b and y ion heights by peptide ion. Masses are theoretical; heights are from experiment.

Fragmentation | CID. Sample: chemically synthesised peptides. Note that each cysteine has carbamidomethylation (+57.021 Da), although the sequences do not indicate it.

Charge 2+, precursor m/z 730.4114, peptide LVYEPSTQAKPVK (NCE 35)
213.1598	16	b2
246.1812	6	y2
343.2340	99	y3
376.2231	69	b3
386.2398	3	y7++
471.3289	28	y4
478.2822	249	y9++
505.2657	87	b4
542.3661	57	y5
542.8035	57	y10++
559.2980	4	b10++
602.3184	8	b5
607.8244	6	b11++
624.3351	589	y11++
657.3586	4	b12++
670.4246	25	y6
673.8694	80	y12++
771.4723	27	y7
790.3981	9	b7
858.5043	44	y8
918.4567	27	b8
955.5571	999	y9
989.4938	51	b9
1084.5997	124	y10
1117.5887	67	b10
1214.6416	7	b11
1247.6631	198	y11
1313.7100	37	b12
1346.7314	1	y12

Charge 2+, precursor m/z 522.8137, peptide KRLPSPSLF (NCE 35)
166.0863	49	y1
248.1737	1	b4++
279.1703	67	y2
285.2033	29	b2
291.6897	14	b5++
340.2161	19	b6++
366.2024	38	y3
383.7321	97	b7++
398.2874	49	b3
440.2742	999	b8++
463.2551	140	y4
495.3402	23	b4
550.2871	8	y5
582.3722	50	b5
647.3399	40	y6
679.4250	24	b6
760.4240	44	y7
766.4570	67	b7
879.5411	50	b8
916.5251	32	y8

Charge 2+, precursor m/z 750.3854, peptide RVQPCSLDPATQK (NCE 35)
256.1768	1	b2
275.1714	8	y2
330.1716	1	y6++
376.2191	33	y3
384.2354	25	b3
421.2211	1	b7++
430.2296	1	y8++
447.2562	4	y4
478.7346	3	b8++
481.2881	2	b4
510.2449	3	y9++
527.2609	38	b9++
544.3090	653	y5
562.7795	7	b10++
613.3033	8	b11++
622.8006	4	y11++
641.3188	12	b5
659.3359	14	y6
672.3348	3	y12++
677.3326	7	b12++
728.3508	54	b6
772.4199	2	y7
841.4349	31	b7
859.4520	10	y8
956.4619	999	b8
1019.4826	2	y9
1053.5146	3	b9
1116.5354	20	y10
1124.5518	40	b10
1225.5994	23	b11
1244.5940	1	y11
1343.6624	3	y12
1353.6580	19	b12

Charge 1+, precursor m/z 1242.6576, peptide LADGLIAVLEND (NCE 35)
357.1768	7	b4
377.1303	11	y3
470.2609	148	b5
490.2144	89	y4
583.3450	185	b6
589.2828	88	y5
654.3821	353	b7
660.3199	300	y6
753.4505	999	b8
773.4039	184	y7
866.5346	585	b9
886.4880	30	y8
943.5095	85	y9
995.5771	665	b10
1058.5364	388	y10
1109.6201	904	b11
1129.5735	120	y11

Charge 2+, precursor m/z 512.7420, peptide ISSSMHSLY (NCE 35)
182.0812	396	y1
201.1234	303	b2
288.1554	10	b3
295.1652	73	y2
322.1471	1	b6++
365.6631	15	b7++
375.1874	11	b4
382.1973	48	y3
412.6840	99	y7++
422.2051	194	b8++
456.2000	29	y8++
506.2279	7	b5
519.2562	31	y4
643.2868	132	b6
650.2966	80	y5
730.3188	71	b7
737.3287	150	y6
824.3607	999	y7
843.4029	902	b8
911.3928	367	y8

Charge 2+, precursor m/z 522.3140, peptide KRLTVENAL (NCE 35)
203.1390	67	y2
250.1712	9	b4++
285.2033	29	b2
317.1819	31	y3
364.2267	52	b6++
398.2874	82	b3
421.2481	191	b7++
446.2245	52	y4
456.7667	999	b8++
499.3351	191	b4
545.2930	16	y5
598.4035	176	b5
646.3406	12	y6
727.4461	265	b6
759.4247	24	y7
841.4890	85	b7
912.5261	34	b8
915.5258	37	y8

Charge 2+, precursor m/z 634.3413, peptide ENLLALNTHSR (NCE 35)
244.0928	126	b2
262.1510	74	y2
307.6539	4	y5++
357.1768	234	b3
364.1959	13	y6++
399.2099	116	y3
456.2565	109	y8++
470.2609	69	b4
500.2576	199	y4
503.7694	39	b9++
512.7985	248	y9++
541.2980	138	b5
547.2855	25	b10++
569.8200	61	y10++
614.3005	516	y5
654.3821	59	b6
727.3846	688	y6
768.4250	21	b7
798.4217	999	y7
869.4727	31	b8
911.5057	422	y8
1006.5316	92	b9
1024.5898	62	y9
1093.5636	45	b10
1138.6327	7	y10

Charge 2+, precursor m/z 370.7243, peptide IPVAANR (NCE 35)
175.1190	3	y1
211.1441	79	b2
216.1217	1	y4++
265.6559	30	y5++
289.1619	7	y2
310.2125	31	b3
314.1823	999	y6++
360.1990	50	y3
381.2496	7	b4
431.2361	164	y4
452.2867	4	b5
530.3045	234	y5
566.3297	2	b6
627.3573	107	y6

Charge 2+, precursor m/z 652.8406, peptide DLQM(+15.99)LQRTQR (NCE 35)
229.1183	12	b2
303.1775	27	y2
357.1768	28	b3
401.2381	6	y6++
404.2252	69	y3
451.2317	4	b7++
474.7558	9	y7++
504.2122	38	b4
538.7851	50	y8++
560.3263	140	y4
565.7848	14	b9++
595.3271	999	y9++
617.2963	58	b5
688.3849	7	y5
745.3549	16	b6
801.4689	29	y6
901.4560	40	b7
948.5043	3	y7
1002.5037	16	b8
1130.5623	112	b9
1189.6470	2	y9

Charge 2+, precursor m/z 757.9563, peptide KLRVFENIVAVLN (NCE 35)
242.1863	4	b2
246.1448	26	y2
345.2133	13	y3
387.2371	3	b6++
398.2874	16	b3
416.2504	20	y4
444.2585	8	b7++
497.3558	23	b4
500.8005	28	b8++
515.3188	19	y5
550.3348	92	b9++
585.8533	383	b10++
628.4028	36	y6
635.3875	999	b11++
637.3668	22	y11++
644.4243	119	b5
691.9296	807	b12++
742.4457	30	y7
773.4669	33	b6
871.4883	7	y8
887.5098	24	b7
1000.5938	70	b8
1018.5568	7	y9
1099.6622	143	b9
1117.6252	5	y10
1170.6993	103	b10
1269.7678	98	b11
1273.7263	21	y11
1382.8518	7	b12
1386.8103	7	y12